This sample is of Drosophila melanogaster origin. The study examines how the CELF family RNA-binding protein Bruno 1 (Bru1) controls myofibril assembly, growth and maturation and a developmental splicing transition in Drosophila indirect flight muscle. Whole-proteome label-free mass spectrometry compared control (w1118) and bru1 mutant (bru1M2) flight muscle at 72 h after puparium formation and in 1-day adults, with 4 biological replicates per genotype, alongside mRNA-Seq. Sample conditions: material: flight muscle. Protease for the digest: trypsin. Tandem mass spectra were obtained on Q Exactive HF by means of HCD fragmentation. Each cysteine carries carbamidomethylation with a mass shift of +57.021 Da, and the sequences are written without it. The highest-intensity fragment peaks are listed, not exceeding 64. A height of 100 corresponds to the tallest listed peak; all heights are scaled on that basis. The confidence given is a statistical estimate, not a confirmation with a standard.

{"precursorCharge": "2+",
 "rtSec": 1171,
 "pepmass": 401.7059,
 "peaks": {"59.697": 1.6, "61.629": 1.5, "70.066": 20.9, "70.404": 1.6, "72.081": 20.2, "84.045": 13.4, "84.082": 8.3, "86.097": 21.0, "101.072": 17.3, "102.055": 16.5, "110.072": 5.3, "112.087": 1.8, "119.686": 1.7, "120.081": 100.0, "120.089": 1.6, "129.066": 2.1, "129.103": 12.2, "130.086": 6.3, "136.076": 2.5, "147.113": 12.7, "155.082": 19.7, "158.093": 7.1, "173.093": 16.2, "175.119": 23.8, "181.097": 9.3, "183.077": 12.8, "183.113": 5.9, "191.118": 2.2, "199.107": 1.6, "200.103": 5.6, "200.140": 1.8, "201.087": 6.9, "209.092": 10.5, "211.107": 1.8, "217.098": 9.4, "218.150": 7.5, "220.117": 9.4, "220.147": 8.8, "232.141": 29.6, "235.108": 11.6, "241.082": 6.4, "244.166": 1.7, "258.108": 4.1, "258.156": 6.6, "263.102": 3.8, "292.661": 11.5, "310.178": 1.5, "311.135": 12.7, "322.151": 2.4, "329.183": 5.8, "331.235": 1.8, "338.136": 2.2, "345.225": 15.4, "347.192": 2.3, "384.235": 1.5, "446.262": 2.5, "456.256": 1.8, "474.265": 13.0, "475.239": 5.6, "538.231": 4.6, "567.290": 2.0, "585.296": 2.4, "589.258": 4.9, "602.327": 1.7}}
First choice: EAQELGR, 0.99
Modifications: none
Explained intensity: 38%
Bonds covered: 5 of 6
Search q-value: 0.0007
Source protein: Proteasome subunit beta (Prosbeta5, Q9NHX7)
Measured neutral mass: 801.397 Da
Order not fixed by the main ion series: E1-A2
Identified fragments:
ion	m/z
y1	175.12
y2	232.14
y3	345.23
y4	474.27
y5	602.33
b2	201.09
y1-NH3	158.09
y4-H2O	456.26
y5-NH3	585.30
y5-H2O++	292.66
b2-H2O	183.08
b3-H2O	311.14
a1	102.06
a2	173.09
Imm-E-H2O	84.05
Imm-L/I	86.10
Imm-Q	101.07
Imm-R-NH3	112.09